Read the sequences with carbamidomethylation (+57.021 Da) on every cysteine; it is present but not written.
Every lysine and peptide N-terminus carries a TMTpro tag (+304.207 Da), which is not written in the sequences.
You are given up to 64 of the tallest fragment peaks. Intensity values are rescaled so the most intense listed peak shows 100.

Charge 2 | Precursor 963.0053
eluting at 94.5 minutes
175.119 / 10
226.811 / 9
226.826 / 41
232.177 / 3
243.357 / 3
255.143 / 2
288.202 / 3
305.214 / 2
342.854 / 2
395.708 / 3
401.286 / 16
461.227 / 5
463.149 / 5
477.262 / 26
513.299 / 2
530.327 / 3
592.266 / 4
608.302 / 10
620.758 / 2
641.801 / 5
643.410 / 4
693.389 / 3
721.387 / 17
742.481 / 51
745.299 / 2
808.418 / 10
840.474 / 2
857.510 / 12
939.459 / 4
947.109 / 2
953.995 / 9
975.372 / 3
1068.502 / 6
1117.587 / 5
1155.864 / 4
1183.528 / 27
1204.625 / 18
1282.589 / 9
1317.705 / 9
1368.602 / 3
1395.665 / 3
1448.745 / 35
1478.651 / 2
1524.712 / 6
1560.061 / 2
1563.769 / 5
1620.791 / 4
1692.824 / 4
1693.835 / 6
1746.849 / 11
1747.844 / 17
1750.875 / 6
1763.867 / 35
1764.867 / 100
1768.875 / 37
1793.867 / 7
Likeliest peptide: GDMLSMEDVLEILR (confidence 99%)
Mods: only the fixed ones; Elemental formula: C76[13C]7H142N18[15N]2O27S2; Calculated mass: 1923.9970 Da; Error: -0.5 ppm; Intensity explained: 50%; Backbone bonds with an ion: 13 of 13; Measured neutral mass: 1923.996 Da; Residues whose order the peaks leave open: none
Explained peaks:
742.481: y6+
1448.745: y12+
1183.528: b8+
477.262: b2+
1204.625: y10+
721.387: b4+
401.286: y3+
857.510: y7+
608.302: b3+
808.418: b5+
175.119: y1+
1282.589: b9+
953.995: prec-H2O++
1317.705: y11+
1068.502: b7+
1750.875: b13+
1524.712: b11+
1563.769: y13+
1117.587: y9+
463.149: SMED internal
939.459: b6+
643.410: y5+
693.389: a4+
288.202: y2+
1395.665: b10+
530.327: y4+
513.299: y4-NH3+
840.474: y7-NH3+
305.214: tag ion

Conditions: Digestion of the proteins employed trypsin. Measured on Orbitrap Fusion Lumos.